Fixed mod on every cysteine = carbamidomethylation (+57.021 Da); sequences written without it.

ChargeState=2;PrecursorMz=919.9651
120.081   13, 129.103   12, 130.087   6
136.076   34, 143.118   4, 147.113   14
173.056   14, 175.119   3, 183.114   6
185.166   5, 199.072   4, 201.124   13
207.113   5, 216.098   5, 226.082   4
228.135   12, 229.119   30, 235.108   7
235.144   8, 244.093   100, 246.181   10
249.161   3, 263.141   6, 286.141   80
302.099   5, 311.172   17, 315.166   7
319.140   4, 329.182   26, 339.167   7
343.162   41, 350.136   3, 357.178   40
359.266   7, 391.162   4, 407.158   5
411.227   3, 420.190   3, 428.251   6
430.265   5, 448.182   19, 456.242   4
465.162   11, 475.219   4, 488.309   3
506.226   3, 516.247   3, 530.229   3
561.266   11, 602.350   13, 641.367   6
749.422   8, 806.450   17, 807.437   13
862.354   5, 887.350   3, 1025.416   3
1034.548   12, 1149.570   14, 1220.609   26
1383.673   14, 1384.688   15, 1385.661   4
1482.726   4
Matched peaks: int. NE (244.093), b3 (286.141), int. DGAV (343.162), b4 (357.178), Y immonium (136.076), b2 (229.119), a4 (329.182), y11 (1220.609), int. GFNE (448.182), y7 (806.450), y12 M+1 (1384.688), int. DG (173.056), y1 (147.113), y12 (1383.673), y10 (1149.570), a2 (201.124), y5 (602.350), F immonium (120.081), int. GAV (228.135), y9 (1034.548), y1-H2O (129.103), int. YADD (465.162), y2 (246.181), y6 (749.422), int. VY-CO (235.144), y3 (359.266), int. YA (235.108), b4-H2O (339.167), y1-NH3 (130.087), a5 (428.251), int. VY (263.141), int. ADD (302.099), int. NE-CO (216.098), int. YA-CO (207.113), b5 (456.242), int. FNE (391.162), y13 (1482.726), int. GFN (319.140), int. NE-H2O (226.082), int. YAD (350.136), y4 (488.309)
Plausible peptides: {"IDGAVYADDIGFNEIVK": "near certain, 99%"}
Modifications: none | Monoisotopic mass: 1837.9098 Da | Mass error: +3.2 ppm | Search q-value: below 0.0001 | Source protein: Capsule assembly Wzi family protein (FUT82_06635, A0A0B7GV32) | Measured neutral mass: 1837.916 Da | Residues whose order the peaks leave open: I1-D2, D9-I10

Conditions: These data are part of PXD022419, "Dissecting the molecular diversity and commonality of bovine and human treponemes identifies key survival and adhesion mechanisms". Experimental condition: material: cell pellet. The enzyme used for digestion was trypsin. Note that the instrument was Q Exactive.